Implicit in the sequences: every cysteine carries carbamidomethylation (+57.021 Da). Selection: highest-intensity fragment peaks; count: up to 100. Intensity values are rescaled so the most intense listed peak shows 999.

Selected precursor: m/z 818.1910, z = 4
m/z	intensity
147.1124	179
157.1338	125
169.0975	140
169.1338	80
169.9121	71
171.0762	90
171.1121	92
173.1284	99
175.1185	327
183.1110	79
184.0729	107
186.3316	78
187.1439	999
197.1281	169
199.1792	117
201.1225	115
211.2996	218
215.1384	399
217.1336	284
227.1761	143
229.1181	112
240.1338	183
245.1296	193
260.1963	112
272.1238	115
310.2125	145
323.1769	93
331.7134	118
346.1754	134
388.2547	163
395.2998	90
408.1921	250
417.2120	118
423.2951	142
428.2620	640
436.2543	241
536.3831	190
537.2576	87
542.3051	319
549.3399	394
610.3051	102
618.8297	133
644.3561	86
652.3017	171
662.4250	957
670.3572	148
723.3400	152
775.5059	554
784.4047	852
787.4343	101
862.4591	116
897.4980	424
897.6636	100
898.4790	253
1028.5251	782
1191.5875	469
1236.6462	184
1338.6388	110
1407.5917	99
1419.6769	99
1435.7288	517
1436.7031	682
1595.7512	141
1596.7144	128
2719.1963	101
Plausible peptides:
  TLPAAPVLLLLSTDGVLCPFYMINQNPGVR (90%)
Modified residues: only the fixed ones
Formula: C149H241N37O41S2
Precursor error: -0.1 ppm
Share of listed intensity explained: 60%
Bonds covered: 12 of 29
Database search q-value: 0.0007
Neutral mass: 3268.735 Da
Residues whose order the peaks leave open: T1-L2, P3-L17, P27-V29
Identified fragments: 187.1439 a2, 784.4047 y7, 1028.5251 y9, 428.2620 y4, 1435.7288 y12, 1191.5875 y10, 897.4980 y8, 215.1384 b2, 549.3399 int(PAAPVL), 175.1185 y1, 542.3051 y5, 217.1336 int(PF-CO), 408.1921 int(PFY), 436.2543 b5-H2O, 245.1296 int(PF), 536.3831 int(PVLLL), 240.1338 int(PAA), 197.1281 b2-H2O, 670.3572 y6, 310.2125 int(PVL), 227.1761 int(LL), 423.2951 int(PVLL), 1595.7512 y13, 169.0975 int(PA), 199.1792 int(LL-CO), 201.1225 int(LS), 272.1238 int(DGV), 1338.6388 y11, 173.1284 int(LS-CO), 183.1110 int(LS-H2O)

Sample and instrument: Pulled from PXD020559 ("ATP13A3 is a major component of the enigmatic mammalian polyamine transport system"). Sample organism: Cricetulus griseus. Recorded for this sample: strain: CHO cells; material: cells; extract: membrane fraction. Proteins were cut into peptides with trypsin. Spectrometer: Q Exactive HF. Fragment m/z values are singly charged equivalents where a charge could be assigned, and as recorded otherwise.